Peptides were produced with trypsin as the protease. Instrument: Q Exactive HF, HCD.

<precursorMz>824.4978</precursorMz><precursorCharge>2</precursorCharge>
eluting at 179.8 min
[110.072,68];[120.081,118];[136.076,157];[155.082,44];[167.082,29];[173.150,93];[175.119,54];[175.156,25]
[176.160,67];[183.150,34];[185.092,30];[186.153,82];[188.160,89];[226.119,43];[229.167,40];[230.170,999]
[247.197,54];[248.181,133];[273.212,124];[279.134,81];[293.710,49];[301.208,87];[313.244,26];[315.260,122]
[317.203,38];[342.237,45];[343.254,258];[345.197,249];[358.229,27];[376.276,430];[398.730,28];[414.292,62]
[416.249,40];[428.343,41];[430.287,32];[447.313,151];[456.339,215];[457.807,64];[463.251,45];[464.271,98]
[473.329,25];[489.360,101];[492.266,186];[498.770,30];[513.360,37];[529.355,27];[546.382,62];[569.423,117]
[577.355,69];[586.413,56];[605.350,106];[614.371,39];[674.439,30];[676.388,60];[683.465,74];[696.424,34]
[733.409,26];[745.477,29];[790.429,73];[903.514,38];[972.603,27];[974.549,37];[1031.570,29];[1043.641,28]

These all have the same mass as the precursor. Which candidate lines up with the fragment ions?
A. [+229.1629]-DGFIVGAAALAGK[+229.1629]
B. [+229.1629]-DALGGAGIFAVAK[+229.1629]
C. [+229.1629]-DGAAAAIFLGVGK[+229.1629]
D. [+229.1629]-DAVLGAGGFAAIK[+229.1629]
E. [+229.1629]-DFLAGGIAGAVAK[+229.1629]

Which one? E, [+229.1629]-DFLAGGIAGAVAK[+229.1629]. Matched b and y ions by option: 3 for A, 5 for B, 2 for C, 3 for D and 16 for E.

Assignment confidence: 99%
Marked peaks:
y1 376.276
y2 447.313
y3 546.382
y5 674.439
y6 745.477
y9 972.603
y10 1043.641
b1 345.197
b2 492.266
b3 605.350
b4 676.388
b5 733.409
b6 790.429
b7 903.514
b8 974.549
b9 1031.570
y2-NH3 430.287
y3-NH3 529.355
a1 317.203
a2 464.271
a3 577.355
immonium F 120.081
whole tag 230.170